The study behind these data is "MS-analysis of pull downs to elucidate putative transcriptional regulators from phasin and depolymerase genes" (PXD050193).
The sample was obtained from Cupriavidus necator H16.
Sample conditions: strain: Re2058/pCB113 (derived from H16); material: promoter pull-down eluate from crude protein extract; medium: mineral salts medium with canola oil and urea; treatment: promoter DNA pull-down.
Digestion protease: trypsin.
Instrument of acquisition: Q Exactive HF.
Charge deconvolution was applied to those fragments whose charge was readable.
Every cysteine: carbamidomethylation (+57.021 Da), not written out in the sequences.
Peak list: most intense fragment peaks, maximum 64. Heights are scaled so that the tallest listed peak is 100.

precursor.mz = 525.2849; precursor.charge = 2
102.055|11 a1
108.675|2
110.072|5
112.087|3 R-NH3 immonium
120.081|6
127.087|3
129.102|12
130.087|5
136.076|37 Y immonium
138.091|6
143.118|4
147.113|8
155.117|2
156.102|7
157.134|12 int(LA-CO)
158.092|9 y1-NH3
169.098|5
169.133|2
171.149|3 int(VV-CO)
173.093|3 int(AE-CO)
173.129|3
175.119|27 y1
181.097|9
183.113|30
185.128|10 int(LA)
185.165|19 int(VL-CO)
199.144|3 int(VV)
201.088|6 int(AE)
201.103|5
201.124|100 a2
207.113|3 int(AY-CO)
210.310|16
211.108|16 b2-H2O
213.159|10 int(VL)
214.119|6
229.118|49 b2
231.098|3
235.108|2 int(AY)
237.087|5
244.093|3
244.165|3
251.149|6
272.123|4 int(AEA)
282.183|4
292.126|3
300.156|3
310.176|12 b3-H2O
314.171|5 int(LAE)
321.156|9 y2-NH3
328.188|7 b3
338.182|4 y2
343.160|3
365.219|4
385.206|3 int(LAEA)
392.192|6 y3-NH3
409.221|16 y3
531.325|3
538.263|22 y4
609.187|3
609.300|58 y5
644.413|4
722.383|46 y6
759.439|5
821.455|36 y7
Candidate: EVVLAEAYR, firm, 99%
Theoretical neutral mass: 1048.5553 Da
Precursor mass error: -0.1 ppm
Share of listed intensity explained: 74%
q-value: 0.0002
Source protein: Protein HflC (hflC1, Q0K970)
Location: 216-224
Observed mass: 1048.555 Da